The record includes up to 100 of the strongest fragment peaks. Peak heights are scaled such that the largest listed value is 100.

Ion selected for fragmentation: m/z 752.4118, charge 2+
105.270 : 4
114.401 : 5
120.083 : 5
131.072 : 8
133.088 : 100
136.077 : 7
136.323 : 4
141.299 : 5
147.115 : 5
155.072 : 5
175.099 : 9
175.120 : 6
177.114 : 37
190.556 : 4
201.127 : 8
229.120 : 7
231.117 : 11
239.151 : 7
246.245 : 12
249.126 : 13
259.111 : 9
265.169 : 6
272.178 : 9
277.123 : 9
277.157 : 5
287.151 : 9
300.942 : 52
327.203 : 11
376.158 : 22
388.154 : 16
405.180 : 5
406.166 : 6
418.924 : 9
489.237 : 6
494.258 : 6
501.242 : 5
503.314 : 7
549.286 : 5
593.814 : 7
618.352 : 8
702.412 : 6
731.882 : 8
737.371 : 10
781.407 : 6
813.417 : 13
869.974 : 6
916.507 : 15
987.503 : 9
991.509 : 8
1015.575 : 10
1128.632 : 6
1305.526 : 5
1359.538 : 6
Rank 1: DIM[+15.9949]LVDVAEELIK
ID confidence: 90%
Could also be: none in contention
Chemical formula: C66H114N14O23S
Calculated monoisotopic mass: 1502.7902 Da
Precursor mass error: +12.5 ppm
Cleavages seen: 6 of 12
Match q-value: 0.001
Residues the ladder does not order: D1-I2, D6-V7, A8-I12
Peaks accounted for: 147.115 -> y1+; 201.127 -> a2+; 229.120 -> b2+; 376.158 -> b3+; 489.237 -> b4+; 702.412 -> y6+; 916.507 -> y8+; 1015.575 -> y9+

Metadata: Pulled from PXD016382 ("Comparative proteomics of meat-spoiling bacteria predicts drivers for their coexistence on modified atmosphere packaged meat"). The sample: material: bacterial cells; medium: meat simulation medium; time: exponential growth phase. The peptides result from digestion with trypsin. Run on Q Exactive HF-X, fragmented with HCD.